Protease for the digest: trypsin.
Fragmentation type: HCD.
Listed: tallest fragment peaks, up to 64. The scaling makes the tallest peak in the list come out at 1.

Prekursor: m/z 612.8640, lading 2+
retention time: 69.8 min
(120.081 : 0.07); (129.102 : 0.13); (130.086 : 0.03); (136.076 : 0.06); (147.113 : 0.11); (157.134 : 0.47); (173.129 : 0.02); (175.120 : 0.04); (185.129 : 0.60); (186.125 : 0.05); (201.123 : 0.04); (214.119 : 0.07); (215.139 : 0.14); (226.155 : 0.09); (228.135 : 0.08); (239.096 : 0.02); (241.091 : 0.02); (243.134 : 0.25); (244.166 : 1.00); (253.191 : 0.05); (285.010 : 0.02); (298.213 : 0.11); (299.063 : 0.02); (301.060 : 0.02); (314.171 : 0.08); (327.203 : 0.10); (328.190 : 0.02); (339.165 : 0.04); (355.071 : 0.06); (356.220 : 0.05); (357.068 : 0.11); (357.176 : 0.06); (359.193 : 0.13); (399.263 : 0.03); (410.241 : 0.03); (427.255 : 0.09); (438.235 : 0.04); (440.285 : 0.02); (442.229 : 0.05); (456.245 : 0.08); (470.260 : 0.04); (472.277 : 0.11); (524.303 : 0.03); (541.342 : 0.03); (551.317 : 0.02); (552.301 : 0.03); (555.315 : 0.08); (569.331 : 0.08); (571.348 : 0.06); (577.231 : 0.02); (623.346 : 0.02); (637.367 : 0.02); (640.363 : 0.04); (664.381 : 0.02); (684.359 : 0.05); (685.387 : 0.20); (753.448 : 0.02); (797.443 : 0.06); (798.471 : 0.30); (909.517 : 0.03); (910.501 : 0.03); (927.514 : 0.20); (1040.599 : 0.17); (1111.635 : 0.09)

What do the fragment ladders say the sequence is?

Taking the precursor at m/z 612.8640 with its charge of 2+, we get a neutral mass of 1223.713 Da.

y-ion series, C-terminus onward, starting at 19.018 (water plus a proton):
y1 147.113: +128.095 = K
y2 244.166: +97.053 = P
y3 359.193: +115.027 = D
y4 472.277: +113.084 = L/I
y5 571.348: +99.071 = V
y6 685.387: +114.039 = N
y7 798.471: +113.084 = L/I
y8 927.514: +129.043 = E
y9 1040.599: +113.085 = L/I
y10 1111.635: +71.036 = A
Mass difference, last y ion to MH+: 113.09 = L/I

b ladder (N-terminus first), start = proton (1.007):
b2 185.129: +184.122 = perhaps A + L/I (order unknown)
b3 298.213: +113.084 = L/I
b4 427.255: +129.042 = E
b? 753.448: +326.193 = a stretch of undetermined residues

The matched peptide is LALELNVIDPK, calculated mass 1223.713 Da. Caveat: nothing in these steps tells L from I.

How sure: 99%
Explained peaks: 147.113 y1; 244.166 y2; 359.193 y3; 472.277 y4; 571.348 y5; 685.387 y6; 798.471 y7; 927.514 y8; 1040.599 y9; 1111.635 y10; 185.129 b2; 298.213 b3; 427.255 b4; 753.448 b7; 129.102 y1-H2O; 130.086 y1-NH3; 226.155 y2-H2O; 157.134 a2; 399.263 a4; 186.125 NV-CO internal; 214.119 NV internal; 215.139 LE-CO internal; 228.135 LN internal; 243.134 LE internal; 314.171 ALE internal; 327.203 LNV internal; 339.165 ELN-H2O internal; 356.220 LEL internal; 357.176 ELN internal; 440.285 LNVI internal; 442.229 NVID internal; 456.245 ELNV internal; 470.260 LELN internal